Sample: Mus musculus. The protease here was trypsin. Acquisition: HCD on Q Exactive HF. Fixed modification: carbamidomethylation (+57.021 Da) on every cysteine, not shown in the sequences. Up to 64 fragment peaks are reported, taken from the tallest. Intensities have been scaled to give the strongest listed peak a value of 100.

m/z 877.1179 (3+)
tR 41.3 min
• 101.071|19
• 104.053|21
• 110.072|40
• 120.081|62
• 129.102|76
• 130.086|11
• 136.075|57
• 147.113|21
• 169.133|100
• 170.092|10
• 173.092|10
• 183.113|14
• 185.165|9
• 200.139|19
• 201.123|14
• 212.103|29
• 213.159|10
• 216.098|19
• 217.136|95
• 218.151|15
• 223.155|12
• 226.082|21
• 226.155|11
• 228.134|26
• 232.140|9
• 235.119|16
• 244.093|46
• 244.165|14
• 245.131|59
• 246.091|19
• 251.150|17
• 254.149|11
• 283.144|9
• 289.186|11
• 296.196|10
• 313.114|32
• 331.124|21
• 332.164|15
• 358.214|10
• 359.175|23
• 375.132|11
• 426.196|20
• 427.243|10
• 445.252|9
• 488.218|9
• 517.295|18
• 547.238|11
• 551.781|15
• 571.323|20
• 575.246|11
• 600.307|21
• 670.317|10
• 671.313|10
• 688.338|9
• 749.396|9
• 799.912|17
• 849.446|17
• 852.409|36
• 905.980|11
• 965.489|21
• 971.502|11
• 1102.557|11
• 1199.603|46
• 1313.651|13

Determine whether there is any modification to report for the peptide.
Yes; succinylation on K20.

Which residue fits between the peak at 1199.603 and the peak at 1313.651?
The spacing comes out at 114.048. That corresponds to asparagine (N), residue mass 114.043.

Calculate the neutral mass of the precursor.
The neutral mass is 2628.332 Da, from (m/z − 1.00728) × 3.

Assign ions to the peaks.
* 147.113 = y1
* 218.151 = y2
* 289.186 = y3
* 517.295 = y4
* 852.409 = y7
* 965.489 = y8
* 1102.557 = y9
* 551.781 = y9^2
* 1199.603 = y10
* 600.307 = y10^2
* 1313.651 = y11
* 749.396 = y13^2
* 799.912 = y14^2
* 849.446 = y15^2
* 905.980 = y16^2
* 971.502 = y17^2
* 245.131 = b2
* 359.175 = b3
* 488.218 = b4
* 575.246 = b5
* 688.338 = b6
* 129.102 = y1-18
* 130.086 = y1-17
* 200.139 = y2-18
* 201.123 = y2-17
* 670.317 = b6-18
* 671.313 = b6-17
* 217.136 = a2
* 173.092 = TA internal
* 185.165 = LV-28 internal
* 212.103 = NP internal
* 213.159 = LV internal
* 216.098 = NE-28 internal
* 223.155 = HI-28 internal
* 226.082 = NE-18 internal
* 228.134 = LN internal
* 235.119 = PH internal
* 244.093 = NE internal
* 246.091 = MN internal
* 251.150 = HI internal
* 313.114 = NES-18 internal
* 331.124 = NES internal
* 332.164 = SLM internal
* 358.214 = LML internal
* 375.132 = MNE internal
* 104.053 = imm(M)
* 110.072 = imm(H)
* 136.075 = imm(Y)

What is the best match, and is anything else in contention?
LMNESLMLVTALNPHIGYDK(+100.02)AAK [confident]

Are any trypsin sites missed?
No.

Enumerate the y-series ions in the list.
y1, y2, y3, y4, y7, y8, y9, y10, y11, y13, y14, y15, y16 and y17.

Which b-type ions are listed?
b2, b3, b4, b5 and b6.